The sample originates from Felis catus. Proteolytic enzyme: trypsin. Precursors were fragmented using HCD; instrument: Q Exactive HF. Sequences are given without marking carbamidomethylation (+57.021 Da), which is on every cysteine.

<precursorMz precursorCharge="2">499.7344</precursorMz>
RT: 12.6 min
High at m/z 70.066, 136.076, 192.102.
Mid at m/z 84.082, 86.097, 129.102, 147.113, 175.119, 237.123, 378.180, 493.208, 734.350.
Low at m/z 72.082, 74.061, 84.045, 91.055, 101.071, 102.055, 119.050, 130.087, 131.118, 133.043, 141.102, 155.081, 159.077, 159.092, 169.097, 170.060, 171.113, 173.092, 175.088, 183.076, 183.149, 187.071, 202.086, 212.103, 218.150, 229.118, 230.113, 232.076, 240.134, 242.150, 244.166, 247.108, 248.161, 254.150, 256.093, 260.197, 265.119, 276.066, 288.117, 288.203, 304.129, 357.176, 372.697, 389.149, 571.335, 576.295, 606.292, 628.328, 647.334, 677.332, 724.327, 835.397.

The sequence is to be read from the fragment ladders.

With m/z 499.7344 and charge 2+, the precursor has a neutral mass of 997.454 Da.

Reading the y ions from the C-terminus, with water plus a proton (19.018) as the start:
y1 147.113: +128.095 = K
y2 218.150: +71.037 = A
y3 378.180: +160.030 = C(+57.02)
y4 493.208: +115.028 = D
y5 606.292: +113.084 = L/I
y6 677.332: +71.040 = A
y7 734.350: +57.018 = G
y8 835.397: +101.047 = T
From the end of the y ladder to the whole peptide (MH+): 163.06 = Y

matched_peptide = YTGALDCAK; calculated_mass = 997.454 Da. The ladders do not distinguish L from I.

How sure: very strong, 99%
Assignments: y1 = 147.113; y2 = 218.150; y3 = 378.180; y4 = 493.208; y4(2+) = 247.108; y5 = 606.292; y6 = 677.332; y7 = 734.350; y8 = 835.397; b2 = 265.119; y1-H2O = 129.102; y1-NH3 = 130.087; b3-H2O = 304.129; a2 = 237.123; int(TG) = 159.077; int(TGA-H2O) = 212.103; int(LD) = 229.118; int(TGA) = 230.113; int(CA) = 232.076; int(GAL) = 242.150; int(DC) = 276.066; int(GALD) = 357.176; int(LDC) = 389.149; Imm-T = 74.061; Imm-K-NH3 = 84.082; Imm-L/I = 86.097; Imm-C(cam) = 133.043; Imm-Y = 136.076